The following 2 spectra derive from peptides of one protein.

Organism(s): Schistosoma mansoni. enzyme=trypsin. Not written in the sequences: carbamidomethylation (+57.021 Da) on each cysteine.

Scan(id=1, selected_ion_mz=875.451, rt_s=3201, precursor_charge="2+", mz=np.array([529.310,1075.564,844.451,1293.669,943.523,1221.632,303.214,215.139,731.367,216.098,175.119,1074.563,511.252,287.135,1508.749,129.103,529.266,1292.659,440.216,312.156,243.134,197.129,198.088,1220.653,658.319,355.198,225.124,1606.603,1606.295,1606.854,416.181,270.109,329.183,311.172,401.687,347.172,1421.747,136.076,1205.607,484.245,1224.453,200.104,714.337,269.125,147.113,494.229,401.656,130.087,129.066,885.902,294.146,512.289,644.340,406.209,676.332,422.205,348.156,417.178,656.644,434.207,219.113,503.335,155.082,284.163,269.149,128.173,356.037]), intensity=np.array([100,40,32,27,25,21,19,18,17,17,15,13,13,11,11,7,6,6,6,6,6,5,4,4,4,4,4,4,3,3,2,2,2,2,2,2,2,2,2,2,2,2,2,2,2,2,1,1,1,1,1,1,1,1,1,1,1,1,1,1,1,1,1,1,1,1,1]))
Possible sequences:
- EISQAFMVLSDPEKR 0.99
Fragment matches: 175.119 y1, 303.214 y2, 529.310 y4, 644.340 y5, 731.367 y6, 844.451 y7, 943.523 y8, 1074.563 y9, 1221.632 y10, 1292.659 y11, 243.134 b2, 529.266 b5, 676.332 b6, 512.289 y4-17, 714.337 y6-17, 225.124 b2-18, 312.156 b3-18, 440.216 b4-18, 511.252 b5-18, 658.319 b6-18, 215.139 a2, 198.088 SQ-18 internal, 200.104 QA internal, 216.098 SQ internal, 219.113 AF internal, 269.125 SQA-18 internal, 287.135 SQA internal, 311.172 ISQ-18 internal, 329.183 ISQ internal, 347.172 QAF internal, 355.198 PEK internal, 434.207 SQAF internal

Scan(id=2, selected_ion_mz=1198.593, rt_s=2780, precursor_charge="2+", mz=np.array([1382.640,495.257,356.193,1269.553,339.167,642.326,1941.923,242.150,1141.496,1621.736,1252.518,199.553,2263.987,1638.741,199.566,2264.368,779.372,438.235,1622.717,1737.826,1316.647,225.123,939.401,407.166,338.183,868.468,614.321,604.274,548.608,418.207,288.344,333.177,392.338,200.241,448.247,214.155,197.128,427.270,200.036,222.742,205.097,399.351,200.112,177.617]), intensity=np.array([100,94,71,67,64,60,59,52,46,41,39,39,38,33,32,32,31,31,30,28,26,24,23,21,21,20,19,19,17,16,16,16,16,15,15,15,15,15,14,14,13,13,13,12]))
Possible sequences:
- QLNVGFVQQIQTTCSACKGEK 0.99
Fragment matches: 333.177 y3, 779.372 y7, 939.401 y8, 1141.496 y10, 1269.553 y11, 1382.640 y12, 1737.826 y15, 1941.923 y17, 242.150 b2, 356.193 b3, 604.274 y5-17, 1252.518 y11-17, 1621.736 y14-17, 225.123 b2-17, 338.183 b3-18, 339.167 b3-17, 438.235 b4-17, 495.257 b5-17, 642.326 b6-17, 868.468 b8-18, 214.155 a2, 205.097 GF internal, 418.207 NVGF internal

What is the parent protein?
Putative hsp40, subfamily A, members 1,2,4 (G4V805).

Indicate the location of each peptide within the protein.
EISQAFMVLSDPEKR (47-61), QLNVGFVQQIQTTCSACKGEK (164-184).

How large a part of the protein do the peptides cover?
36 out of 401 residues (9%).